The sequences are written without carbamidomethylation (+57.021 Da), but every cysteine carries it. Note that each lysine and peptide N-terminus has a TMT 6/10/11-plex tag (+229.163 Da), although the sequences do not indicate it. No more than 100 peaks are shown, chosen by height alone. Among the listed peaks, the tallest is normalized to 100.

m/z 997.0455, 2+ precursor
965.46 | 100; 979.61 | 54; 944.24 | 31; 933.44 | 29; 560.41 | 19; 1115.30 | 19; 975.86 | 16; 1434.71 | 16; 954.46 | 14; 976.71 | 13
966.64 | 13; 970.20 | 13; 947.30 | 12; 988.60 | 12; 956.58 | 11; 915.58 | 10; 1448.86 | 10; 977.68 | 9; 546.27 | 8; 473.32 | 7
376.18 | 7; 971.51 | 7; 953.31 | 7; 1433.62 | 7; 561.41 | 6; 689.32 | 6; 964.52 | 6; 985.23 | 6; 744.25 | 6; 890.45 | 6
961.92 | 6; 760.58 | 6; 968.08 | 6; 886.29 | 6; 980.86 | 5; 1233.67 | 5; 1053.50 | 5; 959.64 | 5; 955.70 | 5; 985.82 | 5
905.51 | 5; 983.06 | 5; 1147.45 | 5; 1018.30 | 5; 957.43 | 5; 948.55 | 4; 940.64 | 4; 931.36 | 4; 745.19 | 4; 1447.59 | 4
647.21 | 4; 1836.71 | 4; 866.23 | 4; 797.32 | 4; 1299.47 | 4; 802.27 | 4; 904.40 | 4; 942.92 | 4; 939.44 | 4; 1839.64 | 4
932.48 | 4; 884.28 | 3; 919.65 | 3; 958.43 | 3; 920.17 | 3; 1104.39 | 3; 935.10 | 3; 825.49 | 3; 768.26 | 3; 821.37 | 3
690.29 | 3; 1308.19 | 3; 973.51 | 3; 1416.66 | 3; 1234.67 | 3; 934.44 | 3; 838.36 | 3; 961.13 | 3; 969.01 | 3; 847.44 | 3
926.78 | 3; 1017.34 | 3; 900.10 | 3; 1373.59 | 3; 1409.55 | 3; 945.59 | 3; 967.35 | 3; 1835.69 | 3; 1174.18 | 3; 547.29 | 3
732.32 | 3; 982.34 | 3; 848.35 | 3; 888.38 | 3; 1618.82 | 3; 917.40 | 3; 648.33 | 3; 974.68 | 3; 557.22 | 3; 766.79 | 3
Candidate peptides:
1) SNDTLSGISSIEPSK: 90%
Mods: only the fixed ones
Elemental formula: C79[13C]8H147N19[15N]2O31
Theoretical neutral mass: 1992.0781 Da
Share of listed intensity explained: 12%
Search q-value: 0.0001
Precursor neutral mass: 1992.076 Da
Assigned peaks: y1 = 376.18 | y3 = 560.41 | y4 = 689.32 | y10 = 1233.67 | b3 = 546.27 | b4 = 647.21 | b5 = 760.58 | b6 = 847.44 | b7 = 904.40 | b12 = 1433.62 | b12-NH3 = 1416.66 | a5 = 732.32 | b3+i = 547.29 | y3+i = 561.41 | y4+i = 690.29 | y10+i = 1234.67

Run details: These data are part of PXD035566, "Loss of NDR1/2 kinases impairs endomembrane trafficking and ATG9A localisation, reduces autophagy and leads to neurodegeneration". Sampled organism(s): Mus musculus. The peptides come from proteins digested with trypsin. Acquisition: CID on Orbitrap Eclipse. Fragment m/z values are accurate only to about 0.5.